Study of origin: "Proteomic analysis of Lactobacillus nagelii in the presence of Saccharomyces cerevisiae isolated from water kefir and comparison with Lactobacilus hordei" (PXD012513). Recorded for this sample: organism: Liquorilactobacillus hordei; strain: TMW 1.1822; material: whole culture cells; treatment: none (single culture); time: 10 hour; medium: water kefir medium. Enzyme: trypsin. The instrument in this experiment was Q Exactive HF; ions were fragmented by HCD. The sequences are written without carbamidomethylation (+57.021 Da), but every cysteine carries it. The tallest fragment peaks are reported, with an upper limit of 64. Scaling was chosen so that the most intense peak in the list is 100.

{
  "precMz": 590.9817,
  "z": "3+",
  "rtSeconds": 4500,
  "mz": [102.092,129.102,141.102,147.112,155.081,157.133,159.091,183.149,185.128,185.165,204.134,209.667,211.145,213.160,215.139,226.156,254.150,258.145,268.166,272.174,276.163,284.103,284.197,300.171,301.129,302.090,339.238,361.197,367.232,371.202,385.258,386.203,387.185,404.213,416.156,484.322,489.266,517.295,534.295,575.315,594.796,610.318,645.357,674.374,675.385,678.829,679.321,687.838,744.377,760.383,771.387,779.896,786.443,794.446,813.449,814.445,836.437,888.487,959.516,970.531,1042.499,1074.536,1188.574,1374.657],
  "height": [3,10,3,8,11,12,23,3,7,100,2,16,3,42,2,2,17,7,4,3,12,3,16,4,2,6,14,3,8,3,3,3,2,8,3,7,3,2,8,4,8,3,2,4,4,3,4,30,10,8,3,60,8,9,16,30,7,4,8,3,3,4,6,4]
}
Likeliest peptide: VIAIWNDAKDQIQEK
Match confidence: 99%
Modified residues: none
Molecular formula: C79H127N21O25
Theoretical neutral mass: 1769.9312 Da
Bonds covered: 12 of 14
Organism: Liquorilactobacillus hordei
Neutral mass: 1769.923 Da
Fragment ions:
- y1, 147.112
- y3, 404.213
- y4, 517.295
- y5, 645.357
- y6, 760.383
- y8, 959.516
- y9, 1074.536
- y10, 1188.574
- y10²⁺, 594.796
- y11, 1374.657
- y11²⁺, 687.838
- y12²⁺, 744.377
- y13²⁺, 779.896
- y14²⁺, 836.437
- b2, 213.160
- b3, 284.197
- y1-H2O, 129.102
- y2-H2O, 258.145
- y3-H2O, 386.203
- y3-NH3, 387.185
- y11-H2O²⁺, 678.829
- y11-NH3²⁺, 679.321
- y13-NH3²⁺, 771.387
- a2, 185.165
- int(IA-CO), 157.133
- int(IA), 185.128
- int(IW-CO), 272.174
- int(IW), 300.171
- int(WN), 301.129
- int(WND), 416.156
- imm. W, 159.091